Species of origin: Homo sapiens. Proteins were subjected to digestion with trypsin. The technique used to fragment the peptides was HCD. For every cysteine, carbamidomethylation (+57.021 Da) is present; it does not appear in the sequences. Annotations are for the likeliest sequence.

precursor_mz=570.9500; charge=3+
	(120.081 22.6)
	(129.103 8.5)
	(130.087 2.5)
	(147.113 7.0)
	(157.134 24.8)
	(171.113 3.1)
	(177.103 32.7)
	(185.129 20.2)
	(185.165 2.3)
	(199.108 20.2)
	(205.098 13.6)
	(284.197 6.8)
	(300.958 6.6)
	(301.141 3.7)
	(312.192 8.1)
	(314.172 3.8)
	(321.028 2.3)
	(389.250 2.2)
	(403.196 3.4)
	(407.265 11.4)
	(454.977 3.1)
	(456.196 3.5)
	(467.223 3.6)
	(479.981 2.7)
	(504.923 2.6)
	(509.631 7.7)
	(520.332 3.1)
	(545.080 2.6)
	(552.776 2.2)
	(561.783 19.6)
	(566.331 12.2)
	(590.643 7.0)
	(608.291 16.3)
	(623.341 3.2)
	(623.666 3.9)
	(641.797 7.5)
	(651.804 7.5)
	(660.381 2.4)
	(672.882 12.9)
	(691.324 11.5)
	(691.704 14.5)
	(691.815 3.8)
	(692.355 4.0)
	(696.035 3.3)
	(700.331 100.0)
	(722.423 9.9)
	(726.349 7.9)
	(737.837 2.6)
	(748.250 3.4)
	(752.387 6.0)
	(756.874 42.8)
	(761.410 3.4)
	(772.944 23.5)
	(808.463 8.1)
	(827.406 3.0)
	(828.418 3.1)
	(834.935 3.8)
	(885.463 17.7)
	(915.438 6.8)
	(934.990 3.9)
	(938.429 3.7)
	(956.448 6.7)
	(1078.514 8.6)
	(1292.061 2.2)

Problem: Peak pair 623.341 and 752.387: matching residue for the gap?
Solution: Gap 129.046: glutamate (E), residue mass 129.043.

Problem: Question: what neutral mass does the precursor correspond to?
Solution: 1709.828 Da, found by subtracting 1.00728 from the m/z and multiplying the difference by 3.

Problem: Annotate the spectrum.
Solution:
147.113	y1 +K
623.341	y5
752.387	y6 +E
1078.514	y8 +YY
608.291	y9²⁺ +H
651.804	y10²⁺ +S
700.331	y11²⁺ +P
467.223	y11³⁺
756.874	y12²⁺ +L
199.108	b2 +(ac)-GV
312.192	b3 +L
129.103	y1-H2O
130.087	y1-NH3
691.324	y11-H2O²⁺
691.815	y11-NH3²⁺
171.113	a2
284.197	a3
120.081	imm. F

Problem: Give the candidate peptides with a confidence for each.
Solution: (ac)-GVLPSHYYESFLEK [near certain]